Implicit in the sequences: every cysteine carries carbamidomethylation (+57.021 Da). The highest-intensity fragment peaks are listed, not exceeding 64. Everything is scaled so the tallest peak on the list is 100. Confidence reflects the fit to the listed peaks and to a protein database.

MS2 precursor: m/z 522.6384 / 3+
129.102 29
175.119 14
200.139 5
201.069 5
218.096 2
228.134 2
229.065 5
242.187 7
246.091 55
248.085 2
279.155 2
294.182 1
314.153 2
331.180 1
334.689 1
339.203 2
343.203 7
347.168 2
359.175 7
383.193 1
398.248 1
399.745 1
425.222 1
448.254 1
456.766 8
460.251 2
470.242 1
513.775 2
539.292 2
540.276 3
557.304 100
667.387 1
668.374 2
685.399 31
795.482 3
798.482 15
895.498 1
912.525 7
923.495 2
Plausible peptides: {"AKVEETLPGKLPQR": "65%"}
Measured neutral mass: 1564.893 Da
Annotated peaks: y1 = 175.119, b2 = 200.139, b5^2 = 279.155, internal-LPQ = 339.203, y7^2 = 398.248, b5-H2O = 539.292, b5-NH3 = 540.276, b5 = 557.304, y7 = 795.482
Probable co-eluting peptide: MNIKPLGDR, charge 2, m/z 522.29; its peaks: b2 = 246.091, y3 = 347.168, b3 = 359.175, y4 = 460.251, y6 = 685.399, y7 = 798.482, y8 = 912.525

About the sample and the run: Peptides were generated by digestion with trypsin. Spectra were recorded on Orbitrap Exploris 480 using HCD fragmentation.